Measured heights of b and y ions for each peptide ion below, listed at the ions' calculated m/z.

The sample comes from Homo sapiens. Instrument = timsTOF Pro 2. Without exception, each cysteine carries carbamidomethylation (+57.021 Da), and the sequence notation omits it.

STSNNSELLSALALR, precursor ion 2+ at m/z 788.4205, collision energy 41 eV
• 288.2030 36 = y2+
• 359.2401 100 = y3+
• 390.1619 37 = b4+
• 472.3242 55 = y4+
• 504.2049 64 = b5+
• 543.3613 52 = y5+
• 591.2369 44 = b6+
• 630.3933 76 = y6+
• 720.2795 5 = b7+
• 743.4774 54 = y7+
• 833.3635 13 = b8+
• 856.5615 56 = y8+
• 985.6041 31 = y9+
• 1033.4796 10 = b10+
• 1072.6361 15 = y10+
• 1104.5167 38 = b11+
• 1186.6790 43 = y11+
• 1288.6379 29 = b13+
• 1300.7219 28 = y12+
• 1387.7539 20 = y13+

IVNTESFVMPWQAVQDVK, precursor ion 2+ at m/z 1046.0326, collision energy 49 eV
• 327.2027 100 = b3+
• 489.2668 65 = y4+
• 557.2930 51 = b5+
• 588.3351 65 = y5+
• 644.3250 58 = b6+
• 791.3934 39 = b7+
• 890.4618 73 = b8+
• 973.5101 65 = y8+
• 1021.5023 70 = b9+
• 1070.5629 93 = y9+
• 1201.6034 89 = y10+

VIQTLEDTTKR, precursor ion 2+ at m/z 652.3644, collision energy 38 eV
• 404.2616 79 = y3+
• 442.2660 32 = b4+
• 505.3093 56 = y4+
• 620.3362 49 = y5+
• 749.3788 100 = y6+
• 862.4629 49 = y7+
• 900.4673 57 = b8+
• 963.5106 56 = y8+
• 1091.5691 88 = y9+

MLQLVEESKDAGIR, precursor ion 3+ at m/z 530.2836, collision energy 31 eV
• 266.1479 19 = y5++
• 288.2030 4 = y2+
• 373.7114 100 = y7++
• 416.2616 26 = y4+
• 502.7540 33 = y9++
• 529.7812 43 = b9++
• 531.2885 26 = y5+
• 552.2882 38 = y10++
• 608.8303 61 = y11++
• 659.3835 21 = y6+
• 672.8595 55 = y12++
• 729.4016 59 = y13++
• 746.4155 41 = y7+
• 875.4581 26 = y8+
• 930.4601 44 = b8+
• 1004.5007 19 = y9+
• 1103.5691 23 = y10+

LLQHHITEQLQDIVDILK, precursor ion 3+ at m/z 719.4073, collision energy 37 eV
• 486.7667 55 = b8++
• 550.7960 6 = b9++
• 587.3763 34 = y5+
• 629.3518 33 = b5+
• 700.4603 57 = y6+
• 728.8808 100 = b12++
• 742.4359 40 = b6+
• 764.4351 40 = y13++
• 815.4873 32 = y7+
• 843.4835 43 = b7+
• 892.4705 53 = b15++
• 943.5459 39 = y8+
• 972.5261 41 = b8+
• 1056.6299 48 = y9+
• 1100.5847 47 = b9+
• 1213.6688 15 = b10+
• 1313.7311 44 = y11+
• 1414.7788 43 = y12+

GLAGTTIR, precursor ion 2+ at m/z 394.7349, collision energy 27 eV
• 288.2030 30 = y2+
• 299.1714 11 = b4+
• 389.2507 44 = y3+
• 490.2984 28 = y4+
• 547.3198 50 = y5+
• 618.3569 100 = y6+
• 731.4410 24 = y7+

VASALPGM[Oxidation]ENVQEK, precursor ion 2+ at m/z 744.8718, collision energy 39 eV
• 258.1448 79 = b3+
• 276.1554 60 = y2+
• 329.1819 64 = b4+
• 404.2140 48 = y3+
• 442.2660 52 = b5+
• 503.2824 66 = y4+
• 539.3188 61 = b6+
• 746.3679 75 = y6+
• 950.4247 40 = y8+
• 1047.4775 100 = y9+
• 1160.5616 32 = y10+
• 1231.5988 37 = y11+
• 1318.6307 36 = y12+

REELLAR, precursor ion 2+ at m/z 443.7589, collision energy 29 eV
• 472.3242 57 = y4+
• 528.2776 33 = b4+
• 601.3668 39 = y5+
• 641.3617 42 = b5+
• 712.3988 40 = b6+
• 730.4094 100 = y6+

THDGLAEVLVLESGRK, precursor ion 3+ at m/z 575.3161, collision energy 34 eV
• 345.2007 64 = y6++
• 354.1408 38 = b3+
• 362.6667 74 = b7++
• 394.7349 64 = y7++
• 411.1623 50 = b4+
• 447.2674 92 = y4+
• 451.2769 48 = y8++
• 468.7429 66 = b9++
• 500.8111 57 = y9++
• 524.2463 30 = b5+
• 576.3100 100 = y5+
• 595.2834 45 = b6+
• 689.3940 84 = y6+
• 724.3260 70 = b7+
• 788.4625 76 = y7+
• 823.3945 77 = b8+
• 901.5466 48 = y8+
• 936.4785 41 = b9+
• 1000.6149 56 = y9+
• 1035.5470 14 = b10+
• 1129.6576 28 = y10+

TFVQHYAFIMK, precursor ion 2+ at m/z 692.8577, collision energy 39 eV
• 278.1533 74 = y2+
• 391.2374 89 = y3+
• 538.3058 40 = y4+
• 613.3093 74 = b5+
• 772.4062 93 = y6+
• 776.3726 41 = b6+
• 847.4097 100 = b7+
• 909.4651 52 = y7+
• 994.4781 46 = b8+
• 1037.5237 30 = y8+
• 1107.5621 26 = b9+
• 1136.5922 65 = y9+

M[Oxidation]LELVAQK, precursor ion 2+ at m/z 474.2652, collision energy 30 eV
• 346.2085 100 = y3+
• 390.1693 64 = b3+
• 445.2769 58 = y4+
• 558.3610 41 = y5+
• 602.3218 34 = b5+
• 673.3589 35 = b6+
• 687.4036 39 = y6+
• 800.4876 22 = y7+
• 801.4175 36 = b7+

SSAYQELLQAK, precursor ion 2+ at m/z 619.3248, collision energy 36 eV
• 346.2085 84 = y3+
• 409.1718 90 = b4+
• 459.2926 58 = y4+
• 572.3766 10 = y5+
• 666.2729 35 = b6+
• 701.4192 66 = y6+
• 779.3570 66 = b7+
• 829.4778 100 = y7+
• 992.5411 28 = y8+
• 1063.5782 58 = y9+
• 1150.6102 51 = y10+